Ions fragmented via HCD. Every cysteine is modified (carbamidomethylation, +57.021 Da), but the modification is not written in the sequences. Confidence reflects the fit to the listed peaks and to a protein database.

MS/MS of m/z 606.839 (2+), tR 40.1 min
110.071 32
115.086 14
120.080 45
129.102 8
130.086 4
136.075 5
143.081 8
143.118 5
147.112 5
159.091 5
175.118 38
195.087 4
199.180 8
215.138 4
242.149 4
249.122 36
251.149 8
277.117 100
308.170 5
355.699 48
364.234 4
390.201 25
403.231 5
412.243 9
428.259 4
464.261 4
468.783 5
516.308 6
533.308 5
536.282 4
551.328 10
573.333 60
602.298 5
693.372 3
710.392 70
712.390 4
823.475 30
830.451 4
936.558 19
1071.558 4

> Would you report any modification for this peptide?
No reportable modification.

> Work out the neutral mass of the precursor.
Neutral mass: 1211.663 Da; formula: (m/z − 1.00728) × 2.

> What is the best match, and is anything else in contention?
{"FEIIHGLLDR": 0.99}

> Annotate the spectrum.
110.07 [imm(H)], 120.08 [imm(F)], 175.12 [y(1)], 195.09 [int HG], 249.12 [a(2)], 251.15 [int IH], 277.12 [b(2)], 308.17 [int IHG], 355.70 [y(6)(2+)], 364.23 [int IIH], 390.20 [b(3)], 403.23 [y(3)], 412.24 [y(7)(2+)], 468.78 [y(8)(2+)], 516.31 [y(4)], 533.31 [y(9)(2+)], 573.33 [y(5)], 693.37 [y(6)-NH3], 710.39 [y(6)], 823.48 [y(7)], 936.56 [y(8)]